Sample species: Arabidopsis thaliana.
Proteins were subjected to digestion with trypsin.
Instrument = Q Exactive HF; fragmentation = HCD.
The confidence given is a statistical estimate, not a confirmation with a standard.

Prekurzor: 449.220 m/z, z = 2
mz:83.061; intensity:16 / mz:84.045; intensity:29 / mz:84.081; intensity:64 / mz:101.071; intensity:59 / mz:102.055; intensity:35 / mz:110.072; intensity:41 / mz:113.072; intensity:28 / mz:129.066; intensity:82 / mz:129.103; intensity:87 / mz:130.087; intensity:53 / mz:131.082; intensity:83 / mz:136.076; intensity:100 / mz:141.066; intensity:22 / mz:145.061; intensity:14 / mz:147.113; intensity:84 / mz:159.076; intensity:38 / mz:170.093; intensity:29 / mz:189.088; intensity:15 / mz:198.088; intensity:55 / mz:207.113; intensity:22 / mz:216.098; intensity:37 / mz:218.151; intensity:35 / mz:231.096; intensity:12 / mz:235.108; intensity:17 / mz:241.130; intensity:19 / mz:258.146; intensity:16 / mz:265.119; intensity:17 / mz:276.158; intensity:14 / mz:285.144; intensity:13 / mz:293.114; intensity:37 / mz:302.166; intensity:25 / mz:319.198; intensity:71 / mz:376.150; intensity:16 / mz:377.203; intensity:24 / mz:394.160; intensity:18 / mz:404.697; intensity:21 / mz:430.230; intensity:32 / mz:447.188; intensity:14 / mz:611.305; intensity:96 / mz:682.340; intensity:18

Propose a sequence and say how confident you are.
* AGSAYETAK - 99%

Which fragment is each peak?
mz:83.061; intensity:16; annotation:unassigned / mz:84.045; intensity:29; annotation:imm. E-H2O / mz:84.081; intensity:64; annotation:imm. K-NH3 / mz:101.071; intensity:59; annotation:a2 / mz:102.055; intensity:35; annotation:imm. E / mz:110.072; intensity:41; annotation:unassigned / mz:113.072; intensity:28; annotation:unassigned / mz:129.066; intensity:82; annotation:b2 / mz:129.103; intensity:87; annotation:y1-H2O / mz:130.087; intensity:53; annotation:y1-NH3 / mz:131.082; intensity:83; annotation:internal SA-CO / mz:136.076; intensity:100; annotation:imm. Y / mz:141.066; intensity:22; annotation:internal SA-H2O / mz:145.061; intensity:14; annotation:internal GS / mz:147.113; intensity:84; annotation:y1 / mz:159.076; intensity:38; annotation:internal SA / mz:170.093; intensity:29; annotation:unassigned / mz:189.088; intensity:15; annotation:unassigned / mz:198.088; intensity:55; annotation:b3-H2O / mz:207.113; intensity:22; annotation:internal AY-CO / mz:216.098; intensity:37; annotation:b3 / mz:218.151; intensity:35; annotation:y2 / mz:231.096; intensity:12; annotation:internal ET / mz:235.108; intensity:17; annotation:internal AY / mz:241.130; intensity:19; annotation:unassigned / mz:258.146; intensity:16; annotation:unassigned / mz:265.119; intensity:17; annotation:internal YE-CO / mz:276.158; intensity:14; annotation:unassigned / mz:285.144; intensity:13; annotation:unassigned / mz:293.114; intensity:37; annotation:internal YE / mz:302.166; intensity:25; annotation:unassigned / mz:319.198; intensity:71; annotation:y3 / mz:376.150; intensity:16; annotation:internal YET-H2O / mz:377.203; intensity:24; annotation:unassigned / mz:394.160; intensity:18; annotation:internal YET / mz:404.697; intensity:21; annotation:y8-H2O++ / mz:430.230; intensity:32; annotation:y4-H2O / mz:447.188; intensity:14; annotation:unassigned / mz:611.305; intensity:96; annotation:y5 / mz:682.340; intensity:18; annotation:y6